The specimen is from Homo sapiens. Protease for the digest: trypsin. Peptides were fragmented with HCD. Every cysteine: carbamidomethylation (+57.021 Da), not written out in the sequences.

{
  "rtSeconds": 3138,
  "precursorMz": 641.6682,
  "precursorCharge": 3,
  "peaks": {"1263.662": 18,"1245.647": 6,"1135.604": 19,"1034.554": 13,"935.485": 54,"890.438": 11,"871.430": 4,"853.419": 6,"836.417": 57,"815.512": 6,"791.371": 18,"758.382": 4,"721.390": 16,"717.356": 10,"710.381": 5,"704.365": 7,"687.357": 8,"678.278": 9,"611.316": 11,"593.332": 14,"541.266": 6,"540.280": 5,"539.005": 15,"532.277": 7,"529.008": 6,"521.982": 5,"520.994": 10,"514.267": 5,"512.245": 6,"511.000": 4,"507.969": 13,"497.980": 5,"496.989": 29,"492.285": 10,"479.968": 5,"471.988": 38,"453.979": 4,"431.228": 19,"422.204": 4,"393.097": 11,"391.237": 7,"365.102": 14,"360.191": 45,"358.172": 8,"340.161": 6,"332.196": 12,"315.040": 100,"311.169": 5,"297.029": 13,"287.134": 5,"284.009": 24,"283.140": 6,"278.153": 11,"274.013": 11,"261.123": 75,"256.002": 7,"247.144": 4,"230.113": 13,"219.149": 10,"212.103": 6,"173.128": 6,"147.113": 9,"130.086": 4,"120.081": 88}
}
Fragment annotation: [(120.081, "imm(F)"), (130.086, "y1-NH3"), (147.113, "y1"), (212.103, "int TQ-H2O"), (219.149, "int FV-CO"), (230.113, "int TQ"), (247.144, "int FV"), (261.123, "b2"), (278.153, "y2"), (287.134, "int TQG"), (332.196, "a3"), (358.172, "int ATQG"), (360.191, "b3"), (391.237, "y3"), (431.228, "b4"), (492.285, "y4"), (514.267, "b5-H2O"), (532.277, "b5"), (593.332, "y5"), (687.357, "y13-H2O²⁺"), (704.365, "y6-NH3"), (717.356, "b7"), (721.390, "y6"), (836.417, "y7"), (871.430, "b9-H2O"), (935.485, "y8"), (1034.554, "y9"), (1135.604, "y10"), (1245.647, "y12-H2O"), (1263.662, "y12")]
Leading candidate: (ac)-AFVATQGATVVDQTTLMK (high, 99%)
Mods: acetylation on the N-terminus
Chemical formula: C84H139N21O28S
Precursor mass error: +0.4 ppm
Protein: Transformation/transcription domain-associated protein (TRRAP, Q9Y4A5)
Neutral mass: 1921.983 Da
Order not fixed by the main ion series: A1-F2